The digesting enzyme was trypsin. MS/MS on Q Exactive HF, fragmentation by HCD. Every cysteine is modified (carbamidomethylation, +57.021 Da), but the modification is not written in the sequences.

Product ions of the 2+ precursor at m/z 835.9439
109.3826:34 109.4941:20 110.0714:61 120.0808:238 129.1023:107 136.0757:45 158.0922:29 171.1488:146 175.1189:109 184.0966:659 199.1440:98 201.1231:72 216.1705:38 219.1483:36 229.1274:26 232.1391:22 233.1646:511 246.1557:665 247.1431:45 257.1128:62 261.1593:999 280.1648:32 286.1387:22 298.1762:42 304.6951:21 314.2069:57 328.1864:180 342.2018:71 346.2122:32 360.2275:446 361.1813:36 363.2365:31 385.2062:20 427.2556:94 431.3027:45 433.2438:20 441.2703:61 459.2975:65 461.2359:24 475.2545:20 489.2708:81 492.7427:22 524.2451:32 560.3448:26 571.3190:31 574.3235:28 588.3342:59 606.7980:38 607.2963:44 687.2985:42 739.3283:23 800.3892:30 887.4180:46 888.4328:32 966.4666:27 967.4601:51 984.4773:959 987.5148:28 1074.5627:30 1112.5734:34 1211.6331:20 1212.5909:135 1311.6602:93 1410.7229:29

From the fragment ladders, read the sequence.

The precursor appears at m/z 835.9439 with charge 2+; its neutral mass is 1669.873 Da.

y series, read from the C-terminus, beginning at water plus a proton (19.018):
y1 175.1189: +156.1011 = R
y2 246.1557: +71.0368 = A
y3 361.1813: +115.0256 = D
y4 524.2451: +163.0638 = Y
y6 800.3892: +276.1441 = a mass that would fit L/I + Y
y7 887.4180: +87.0288 = S
y8 984.4773: +97.0593 = P
y 1212.5909: +228.1136 = a mass that would fit D + L/I, or E + V
y 1311.6602: +99.0693 = V
y 1410.7229: +99.0627 = V
Final y -> MH+: 260.16 = a mass that would fit F + L/I

b ladder (N-terminus first), start = proton (1.007):
b2 261.1593: +260.1520 = a mass that would fit F + L/I
b3 360.2275: +99.0682 = V
b4 459.2975: +99.0700 = V

So far the sequence reads [260.1520]VV[228.1136]PS[276.1441]YDAR, with masses in place of the unread parts.

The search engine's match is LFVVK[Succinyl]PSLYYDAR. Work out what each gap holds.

260.1520: LF, 260.152 by calculation
228.1136: K[Succinyl], 228.111 by calculation
276.1441: LY, 276.147 by calculation
Peptide mass: 1669.872 Da (calculated).

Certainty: very strong, 99%
Identified fragments: y(1) at 175.1189 | y(2) at 246.1557 | y(3) at 361.1813 | y(4) at 524.2451 | y(6) at 800.3892 | y(7) at 887.4180 | y(8) at 984.4773 | y(8)++ at 492.7427 | y(9) at 1212.5909 | y(9)++ at 606.7980 | y(10) at 1311.6602 | y(11) at 1410.7229 | b(2) at 261.1593 | b(3) at 360.2275 | b(4) at 459.2975 | b(9)++ at 574.3235 | y(1)-NH3 at 158.0922 | y(2)-NH3 at 229.1274 | y(8)-H2O at 966.4666 | a(2) at 233.1646 | a(4) at 431.3027 | int VV-CO at 171.1488 | int VV at 199.1440 | int SL at 201.1231 | int FV-CO at 219.1483 | int FV at 247.1431 | int PSL-H2O at 280.1648 | int PSL at 298.1762 | int VK[Succinyl] at 328.1864 | int FVV at 346.2122 | int VVK[Succinyl] at 427.2556 | int PSLY at 461.2359 | int PSLYYD at 739.3283 | imm F at 120.0808 | imm Y at 136.0757 | y(9)++ 13C at 607.2963